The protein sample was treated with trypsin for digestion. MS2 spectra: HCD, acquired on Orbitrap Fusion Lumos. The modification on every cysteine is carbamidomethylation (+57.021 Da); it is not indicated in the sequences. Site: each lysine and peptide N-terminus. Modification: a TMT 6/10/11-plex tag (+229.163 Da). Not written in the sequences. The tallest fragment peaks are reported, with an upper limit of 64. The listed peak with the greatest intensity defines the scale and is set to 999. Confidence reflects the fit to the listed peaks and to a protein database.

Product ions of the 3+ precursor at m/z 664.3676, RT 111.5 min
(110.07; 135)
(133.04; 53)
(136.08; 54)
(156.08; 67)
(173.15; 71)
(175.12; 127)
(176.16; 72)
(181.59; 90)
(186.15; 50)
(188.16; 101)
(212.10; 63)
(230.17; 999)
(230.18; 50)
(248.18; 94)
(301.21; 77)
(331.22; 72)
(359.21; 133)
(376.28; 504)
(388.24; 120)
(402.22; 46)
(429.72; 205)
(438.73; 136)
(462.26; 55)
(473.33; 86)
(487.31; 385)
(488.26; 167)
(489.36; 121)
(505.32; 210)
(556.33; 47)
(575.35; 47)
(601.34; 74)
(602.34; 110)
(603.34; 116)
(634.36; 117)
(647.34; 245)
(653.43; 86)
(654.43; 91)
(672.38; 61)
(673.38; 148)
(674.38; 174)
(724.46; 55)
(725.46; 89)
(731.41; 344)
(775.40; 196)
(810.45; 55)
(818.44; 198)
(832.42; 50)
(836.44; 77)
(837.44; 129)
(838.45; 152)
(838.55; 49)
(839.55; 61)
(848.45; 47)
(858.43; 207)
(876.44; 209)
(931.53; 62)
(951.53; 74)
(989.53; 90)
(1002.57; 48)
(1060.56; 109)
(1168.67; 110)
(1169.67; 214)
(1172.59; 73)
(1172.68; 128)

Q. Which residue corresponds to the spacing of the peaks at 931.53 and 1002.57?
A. A gap of 71.04 fits alanine (A), residue mass 71.04.

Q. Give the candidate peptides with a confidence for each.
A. ASVCQTLAISPEEK
Posterior probability: 0.99

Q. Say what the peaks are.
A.
* 133.04 = immonium C(cam)
* 230.17 = cleaved tag
* 301.21 = b1
* 376.28 = y1
* 388.24 = b2
* 487.31 = b3
* 505.32 = y2
* 634.36 = y3
* 647.34 = b4
* 731.41 = y4
* 775.40 = b5
* 818.44 = y5
* 848.45 = a6
* 858.43 = b6-H2O
* 876.44 = b6
* 931.53 = y6
* 989.53 = b7
* 1002.57 = y7
* 1060.56 = b8

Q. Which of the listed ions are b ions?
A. b1, b2, b3, b4, b5, b6, b7 and b8.